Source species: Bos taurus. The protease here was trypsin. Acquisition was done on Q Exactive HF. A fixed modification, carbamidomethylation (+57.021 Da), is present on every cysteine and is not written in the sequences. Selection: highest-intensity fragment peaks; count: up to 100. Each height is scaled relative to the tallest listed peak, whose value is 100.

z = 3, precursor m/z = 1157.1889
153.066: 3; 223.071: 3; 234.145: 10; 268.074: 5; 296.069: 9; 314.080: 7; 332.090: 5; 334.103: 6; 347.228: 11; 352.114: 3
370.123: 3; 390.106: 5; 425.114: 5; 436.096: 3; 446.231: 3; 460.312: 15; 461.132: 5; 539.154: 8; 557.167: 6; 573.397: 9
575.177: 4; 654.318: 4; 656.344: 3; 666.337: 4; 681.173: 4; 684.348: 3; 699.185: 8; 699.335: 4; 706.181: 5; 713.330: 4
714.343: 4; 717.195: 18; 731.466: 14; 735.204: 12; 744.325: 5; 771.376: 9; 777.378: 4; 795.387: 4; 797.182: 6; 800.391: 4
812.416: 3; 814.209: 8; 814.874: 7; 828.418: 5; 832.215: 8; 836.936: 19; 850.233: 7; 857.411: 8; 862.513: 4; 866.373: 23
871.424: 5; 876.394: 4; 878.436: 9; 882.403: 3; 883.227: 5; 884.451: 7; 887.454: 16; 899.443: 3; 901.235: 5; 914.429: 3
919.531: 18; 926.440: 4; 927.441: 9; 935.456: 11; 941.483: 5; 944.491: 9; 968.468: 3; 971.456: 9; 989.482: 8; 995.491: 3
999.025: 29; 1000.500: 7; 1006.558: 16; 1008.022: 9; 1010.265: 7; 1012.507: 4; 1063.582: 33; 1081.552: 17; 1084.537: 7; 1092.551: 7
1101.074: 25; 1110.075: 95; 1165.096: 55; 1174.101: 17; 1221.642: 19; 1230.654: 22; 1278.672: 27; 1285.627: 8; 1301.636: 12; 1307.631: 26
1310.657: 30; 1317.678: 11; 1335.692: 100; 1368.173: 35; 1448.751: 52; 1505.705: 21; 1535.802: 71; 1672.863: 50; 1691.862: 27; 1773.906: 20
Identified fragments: y2 = 234.145, y3 = 347.228, y4 = 460.312, y5 = 573.397, y7 = 731.466, y8 = 862.513, y9 = 919.531, y10 = 1006.558, y11 = 1063.582, y13 = 1221.642, y14 = 1278.672, y15 = 1335.692, y17 = 1535.802, y18 = 1672.863, y18^2+ = 836.936, y19 = 1773.906, y19^2+ = 887.454, y21^2+ = 1008.022, y22^2+ = 1081.552, y23^2+ = 1110.075, y24^2+ = 1174.101, y25^2+ = 1230.654, y26^2+ = 1310.657, y27^2+ = 1368.173, b2 = 332.090, b3 = 461.132, b4 = 575.177, b5 = 735.204, b6 = 850.233, b7 = 1010.265, y15-H2O = 1317.678, y18-NH3^2+ = 828.418, y21-H2O^2+ = 999.025, y23-H2O^2+ = 1101.074, y24-H2O^2+ = 1165.096, b2-H2O = 314.080, b4-H2O = 557.167, b5-H2O = 717.195, b6-H2O = 832.215, int. NCD = 390.106, int. CDC = 436.096
Peptide: [+42.0106]-ECENCDCLQGFQLTHSLGGGTGSGMGTLLISK
Probability: 90%
PTMs: acetylation on the N-terminus; Elemental formula: C142H229N41O52S4; Theoretical neutral mass: 3468.5418 Da; Explained intensity: 66%; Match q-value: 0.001; Protein: Tubulin beta-3 chain (TUBB3, Q2T9S0); Protein's organism: Bos taurus